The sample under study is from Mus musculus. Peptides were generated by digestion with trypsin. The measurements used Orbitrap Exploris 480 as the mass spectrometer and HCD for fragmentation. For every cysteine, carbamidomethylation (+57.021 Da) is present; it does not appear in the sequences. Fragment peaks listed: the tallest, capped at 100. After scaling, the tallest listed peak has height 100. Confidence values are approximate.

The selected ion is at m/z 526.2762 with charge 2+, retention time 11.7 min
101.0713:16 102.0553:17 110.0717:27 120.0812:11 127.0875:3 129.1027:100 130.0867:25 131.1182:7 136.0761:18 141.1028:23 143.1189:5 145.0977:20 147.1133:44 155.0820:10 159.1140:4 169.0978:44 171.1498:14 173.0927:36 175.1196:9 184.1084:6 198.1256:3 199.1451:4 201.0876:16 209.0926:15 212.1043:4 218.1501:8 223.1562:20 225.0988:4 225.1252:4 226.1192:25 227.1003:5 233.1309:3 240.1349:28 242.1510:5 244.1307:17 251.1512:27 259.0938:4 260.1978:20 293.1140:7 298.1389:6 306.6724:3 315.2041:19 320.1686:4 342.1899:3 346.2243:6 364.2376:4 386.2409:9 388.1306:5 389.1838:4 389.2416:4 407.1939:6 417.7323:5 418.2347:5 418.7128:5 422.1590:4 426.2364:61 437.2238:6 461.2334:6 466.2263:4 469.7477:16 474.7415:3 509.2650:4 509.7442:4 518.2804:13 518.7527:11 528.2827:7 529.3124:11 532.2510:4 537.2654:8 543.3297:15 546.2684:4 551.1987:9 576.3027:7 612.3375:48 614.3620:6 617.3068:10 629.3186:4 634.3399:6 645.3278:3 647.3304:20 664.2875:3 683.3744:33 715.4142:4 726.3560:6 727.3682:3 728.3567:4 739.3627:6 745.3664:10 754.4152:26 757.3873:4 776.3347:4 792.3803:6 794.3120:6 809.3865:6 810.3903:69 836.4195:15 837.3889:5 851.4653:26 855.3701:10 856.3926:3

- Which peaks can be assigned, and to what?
  - 147.1133: y1+
- 218.1501: y2+
- 315.2041: y3+
- 386.2409: y4+
- 612.3375: y6+
- 306.6724: y6++
- 683.3744: y7+
- 342.1899: y7++
- 754.4152: y8+
- 851.4653: y9+
- 426.2364: y9++
- 201.0876: b2+
- 298.1389: b3+
- 537.2654: b6+
- 129.1027: y1-H2O+
- 130.0867: y1-NH3+
- 173.0927: a2+
- 240.1349: internal PAA
- 102.0553: imm(E)

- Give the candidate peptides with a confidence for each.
  1) AEPAAPQ[Deamidated]APAK (98%)

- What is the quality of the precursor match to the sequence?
  The error is +3.1 ppm, given a calculated m/z of 526.2746.